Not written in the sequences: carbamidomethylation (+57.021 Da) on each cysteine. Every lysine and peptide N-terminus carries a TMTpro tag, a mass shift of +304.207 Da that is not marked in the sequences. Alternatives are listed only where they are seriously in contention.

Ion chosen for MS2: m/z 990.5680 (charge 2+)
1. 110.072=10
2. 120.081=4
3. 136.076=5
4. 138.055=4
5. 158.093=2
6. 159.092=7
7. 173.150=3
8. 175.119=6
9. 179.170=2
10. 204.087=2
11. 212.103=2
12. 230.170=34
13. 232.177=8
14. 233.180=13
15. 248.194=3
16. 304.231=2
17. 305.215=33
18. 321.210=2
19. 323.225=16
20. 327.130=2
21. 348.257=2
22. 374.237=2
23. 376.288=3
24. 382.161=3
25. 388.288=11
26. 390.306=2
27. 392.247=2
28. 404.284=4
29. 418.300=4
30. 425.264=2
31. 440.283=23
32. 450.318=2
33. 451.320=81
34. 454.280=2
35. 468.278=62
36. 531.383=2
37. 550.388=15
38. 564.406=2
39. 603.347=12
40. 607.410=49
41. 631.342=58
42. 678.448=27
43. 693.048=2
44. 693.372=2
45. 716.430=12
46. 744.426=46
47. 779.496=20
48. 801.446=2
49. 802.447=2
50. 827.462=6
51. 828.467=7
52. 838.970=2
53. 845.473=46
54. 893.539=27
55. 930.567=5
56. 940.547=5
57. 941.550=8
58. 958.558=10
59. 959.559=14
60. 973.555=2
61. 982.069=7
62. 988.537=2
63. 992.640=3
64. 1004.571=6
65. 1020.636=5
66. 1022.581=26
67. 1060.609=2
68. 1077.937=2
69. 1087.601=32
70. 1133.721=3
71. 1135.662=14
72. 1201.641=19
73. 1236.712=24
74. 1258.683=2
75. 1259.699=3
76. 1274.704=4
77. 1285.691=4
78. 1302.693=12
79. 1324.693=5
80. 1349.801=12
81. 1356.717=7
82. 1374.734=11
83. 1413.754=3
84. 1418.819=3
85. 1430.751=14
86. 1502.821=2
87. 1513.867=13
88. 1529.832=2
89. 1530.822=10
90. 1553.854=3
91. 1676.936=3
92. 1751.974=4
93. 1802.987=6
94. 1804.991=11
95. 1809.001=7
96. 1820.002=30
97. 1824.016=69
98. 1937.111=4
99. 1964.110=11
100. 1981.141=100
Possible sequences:
- YYLTLENTAGVK: 99%
Calculated monoisotopic mass: 1979.1225 Da; Error: -0.5 ppm; Explained intensity: 57%; Species: Python bivittatus; Precursor neutral mass: 1979.121 Da; Order not shown by the fragments: none
Labelled peaks: 451.320: y1, 468.278: b1, 631.342: b2, 607.410: y3, 744.426: b3, 845.473: b4, 305.215: tag ion, 1087.601: b6, 678.448: y4, 893.539: y6, 1022.581: y7, 1236.712: y9, 440.283: a1, 779.496: y5, 1201.641: b7, 550.388: y2, 1135.662: y8, 1430.751: b10, 603.347: a2, 1302.693: b8, 716.430: a3, 1349.801: y10, 958.558: b5, 827.462: b4-H2O, 1004.571: y7-H2O, 940.547: b5-H2O, 930.567: a5, 136.076: Imm-Y, 1274.704: a8, 1529.832: b11

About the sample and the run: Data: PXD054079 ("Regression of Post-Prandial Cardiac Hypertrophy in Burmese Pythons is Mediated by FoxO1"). Biological source: Python bivittatus. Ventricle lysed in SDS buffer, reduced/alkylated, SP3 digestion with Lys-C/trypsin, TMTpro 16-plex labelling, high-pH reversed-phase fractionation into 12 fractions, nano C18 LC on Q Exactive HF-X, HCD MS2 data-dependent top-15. The sample: material: heart ventricle tissue; mixed: pooled feeding timepoints (TMT multiplex). Proteolysis: trypsin. Spectrometer: Q Exactive HF-X. Multiply charged fragments may be listed at their singly charged m/z, since the data were charge-deconvoluted.